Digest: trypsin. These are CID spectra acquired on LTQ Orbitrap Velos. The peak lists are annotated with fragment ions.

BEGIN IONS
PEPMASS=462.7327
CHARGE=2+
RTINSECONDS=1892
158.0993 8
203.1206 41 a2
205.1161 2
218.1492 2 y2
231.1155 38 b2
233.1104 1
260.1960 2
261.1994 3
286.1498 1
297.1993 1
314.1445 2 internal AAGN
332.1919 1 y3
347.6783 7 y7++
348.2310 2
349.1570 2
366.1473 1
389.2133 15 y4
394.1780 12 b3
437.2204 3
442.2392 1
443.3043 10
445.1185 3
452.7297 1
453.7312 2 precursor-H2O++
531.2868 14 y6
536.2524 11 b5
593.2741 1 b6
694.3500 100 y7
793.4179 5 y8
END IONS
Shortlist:
1. MVYAAGNAK, probability 99%
Formula: C40H65N11O12S
Calculated monoisotopic mass: 923.4535 Da
Error: -2.9 ppm
Explained intensity: 86%
Observed mass: 923.451 Da
Order not fixed by the main ion series: A8-K9